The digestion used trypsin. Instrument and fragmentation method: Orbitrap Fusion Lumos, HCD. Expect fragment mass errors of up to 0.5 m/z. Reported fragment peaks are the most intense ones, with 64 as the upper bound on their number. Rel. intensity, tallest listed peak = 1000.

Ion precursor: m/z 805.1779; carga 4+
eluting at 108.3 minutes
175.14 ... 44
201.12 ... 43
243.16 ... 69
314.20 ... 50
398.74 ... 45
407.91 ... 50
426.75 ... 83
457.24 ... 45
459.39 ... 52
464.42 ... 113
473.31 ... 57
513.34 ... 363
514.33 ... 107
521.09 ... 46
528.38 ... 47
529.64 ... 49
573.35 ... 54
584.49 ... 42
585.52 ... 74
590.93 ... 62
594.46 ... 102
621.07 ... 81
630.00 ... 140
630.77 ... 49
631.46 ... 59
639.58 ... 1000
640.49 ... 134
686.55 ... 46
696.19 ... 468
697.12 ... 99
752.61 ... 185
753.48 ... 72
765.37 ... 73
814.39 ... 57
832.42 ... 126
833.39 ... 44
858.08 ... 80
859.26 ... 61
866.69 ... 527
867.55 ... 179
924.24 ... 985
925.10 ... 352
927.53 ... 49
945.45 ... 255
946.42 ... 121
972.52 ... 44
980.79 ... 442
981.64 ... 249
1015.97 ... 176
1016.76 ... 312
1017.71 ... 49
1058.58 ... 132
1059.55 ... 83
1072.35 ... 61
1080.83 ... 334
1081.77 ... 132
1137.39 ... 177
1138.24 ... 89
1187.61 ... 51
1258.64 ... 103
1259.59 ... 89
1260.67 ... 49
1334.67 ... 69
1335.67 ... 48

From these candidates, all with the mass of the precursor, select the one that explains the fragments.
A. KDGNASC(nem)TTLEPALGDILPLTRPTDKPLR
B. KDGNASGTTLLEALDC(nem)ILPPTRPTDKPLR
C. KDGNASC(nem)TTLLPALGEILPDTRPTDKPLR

Option B.

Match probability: 99%
Marked peaks: {"y(1)": 175.14, "b(10)²⁺": 473.31, "y(4)": 513.34, "y(4) M+1": 514.33, "b(6)": 573.35, "y(10)²⁺": 590.93, "b(12)²⁺": 594.46, "b(13)²⁺": 630.00, "y(11)²⁺": 639.58, "b(14)²⁺": 686.55, "y(12)²⁺": 696.19, "y(13)²⁺ or y(19)-H2O³⁺": 752.61, "b(9)-H2O": 814.39, "b(9)": 832.42, "b(9) M+1": 833.39, "y(14)²⁺": 866.69, "y(15)²⁺": 924.24, "b(10)-H2O": 927.53, "b(10)": 945.45, "b(10) M+1": 946.42, "y(16)²⁺": 980.79, "y(17)²⁺": 1015.97, "b(11)": 1058.58, "b(11) M+1": 1059.55, "y(18)²⁺": 1080.83, "y(19)²⁺": 1137.39, "b(12)": 1187.61, "b(13)": 1258.64, "b(13) M+1": 1259.59}